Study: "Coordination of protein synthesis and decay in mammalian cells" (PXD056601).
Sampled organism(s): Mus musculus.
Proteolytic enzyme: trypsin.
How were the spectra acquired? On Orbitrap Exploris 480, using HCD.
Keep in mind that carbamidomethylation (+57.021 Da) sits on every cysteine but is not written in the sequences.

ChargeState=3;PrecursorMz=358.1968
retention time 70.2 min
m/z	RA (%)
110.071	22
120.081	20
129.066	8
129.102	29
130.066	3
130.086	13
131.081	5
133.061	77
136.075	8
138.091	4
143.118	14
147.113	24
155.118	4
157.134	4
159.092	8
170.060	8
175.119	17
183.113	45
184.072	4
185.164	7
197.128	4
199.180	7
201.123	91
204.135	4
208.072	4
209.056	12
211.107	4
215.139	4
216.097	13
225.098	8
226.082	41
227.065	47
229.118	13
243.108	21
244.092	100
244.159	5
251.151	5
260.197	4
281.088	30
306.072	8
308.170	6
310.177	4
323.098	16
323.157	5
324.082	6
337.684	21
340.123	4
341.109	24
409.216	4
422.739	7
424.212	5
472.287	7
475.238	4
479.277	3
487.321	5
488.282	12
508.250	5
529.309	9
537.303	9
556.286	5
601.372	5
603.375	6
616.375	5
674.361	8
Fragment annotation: [(147.113, "y1 +K"), (310.177, "y2 +Y"), (537.303, "y4 +LN"), (674.361, "y5 +H"), (337.684, "y5^2"), (422.739, "y7^2 +GI"), (229.118, "b2 +EV"), (129.102, "y1-H2O"), (130.086, "y1-NH3"), (211.107, "b2-H2O"), (201.123, "a2"), (308.170, "internal GIH"), (110.071, "Imm-H"), (136.075, "Imm-Y")]
Putative peptide: EVGIHLNYK
Confidence in the match: almost certain
Modifications: none
Error: -2.5 ppm
Share of listed intensity explained: 28%
Cleavages seen: 5 of 8
Protein: Complement component receptor 1-like protein (Cr1l, Q64735)
Protein positions: 443-451
Neutral mass: 1071.569 Da